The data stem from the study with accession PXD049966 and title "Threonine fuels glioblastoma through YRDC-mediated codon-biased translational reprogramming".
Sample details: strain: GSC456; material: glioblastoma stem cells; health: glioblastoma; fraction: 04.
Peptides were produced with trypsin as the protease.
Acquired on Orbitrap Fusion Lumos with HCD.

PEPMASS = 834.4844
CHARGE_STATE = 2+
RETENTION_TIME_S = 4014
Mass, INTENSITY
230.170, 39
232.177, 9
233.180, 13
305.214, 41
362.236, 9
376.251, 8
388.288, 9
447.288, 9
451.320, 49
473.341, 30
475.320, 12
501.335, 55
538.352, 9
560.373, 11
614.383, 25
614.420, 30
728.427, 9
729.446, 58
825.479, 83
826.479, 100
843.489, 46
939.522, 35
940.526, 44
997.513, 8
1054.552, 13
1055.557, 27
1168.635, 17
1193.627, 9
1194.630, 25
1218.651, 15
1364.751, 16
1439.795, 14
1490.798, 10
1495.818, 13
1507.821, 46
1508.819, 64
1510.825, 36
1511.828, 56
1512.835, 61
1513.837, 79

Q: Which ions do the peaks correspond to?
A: 305.214 is tag ion, 451.320 is y1, 473.341 is a2, 501.335 is b2, 614.383 is y2, 614.420 is b3, 728.427 is y3, 729.446 is b4, 825.479 is y4, 843.489 is b5, 939.522 is y5, 1054.552 is y6

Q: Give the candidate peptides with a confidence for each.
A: (tmtpro)-PVIDNPNYK(tmtpro)
Reliability: 99%

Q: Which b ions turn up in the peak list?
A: b2, b3, b4 and b5.

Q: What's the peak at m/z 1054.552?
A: The signal at m/z 1054.552 corresponds to y6, namely the last 6 residues (DNPNYK), charge 1+.